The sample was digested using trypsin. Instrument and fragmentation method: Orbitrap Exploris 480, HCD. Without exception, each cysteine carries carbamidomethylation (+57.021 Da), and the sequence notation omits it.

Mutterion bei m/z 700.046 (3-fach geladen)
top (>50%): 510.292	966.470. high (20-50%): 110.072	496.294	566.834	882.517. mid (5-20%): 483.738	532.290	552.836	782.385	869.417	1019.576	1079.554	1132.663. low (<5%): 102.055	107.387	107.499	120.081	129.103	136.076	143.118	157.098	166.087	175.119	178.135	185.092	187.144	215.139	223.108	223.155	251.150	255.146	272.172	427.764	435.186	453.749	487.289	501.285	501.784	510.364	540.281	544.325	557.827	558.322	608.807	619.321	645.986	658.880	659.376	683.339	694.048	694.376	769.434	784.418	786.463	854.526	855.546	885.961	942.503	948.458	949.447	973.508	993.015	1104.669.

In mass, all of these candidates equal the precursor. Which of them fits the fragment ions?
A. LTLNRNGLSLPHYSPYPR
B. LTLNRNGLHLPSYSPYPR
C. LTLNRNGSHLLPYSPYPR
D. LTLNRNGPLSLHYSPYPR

Choice B (LTLNRNGLHLPSYSPYPR).

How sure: very strong, 99%
Assignments: y1 175.12 | y2 272.17 | y4 532.29 | y5 619.32 | y6 782.39 | y7 869.42 | y8 966.47 | y8++ 483.74 | y9 1079.55 | y9++ 540.28 | y10++ 608.81 | y15++ 885.96 | y16++ 942.50 | y17++ 993.02 | b2 215.14 | b7 769.43 | b8 882.52 | b9 1019.58 | b9++ 510.29 | b10 1132.66 | b10++ 566.83 | b12++ 658.88 | y2-NH3 255.15 | y8-H2O 948.46 | y8-NH3 949.45 | b9-H2O++ 501.29 | b9-NH3++ 501.78 | b10-H2O++ 557.83 | b10-NH3++ 558.32 | a2 187.14 | a8 854.53 | a10 1104.67 | precursor-H2O+++ 694.05 | precursor-NH3+++ 694.38 | int(PS-CO) 157.10 | int(PS) 185.09 | int(LH-CO) 223.16 | int(LH) 251.15 | int(PSYS) 435.19 | immonium H 110.07 | immonium Y 136.08 | b12++ iso1 659.38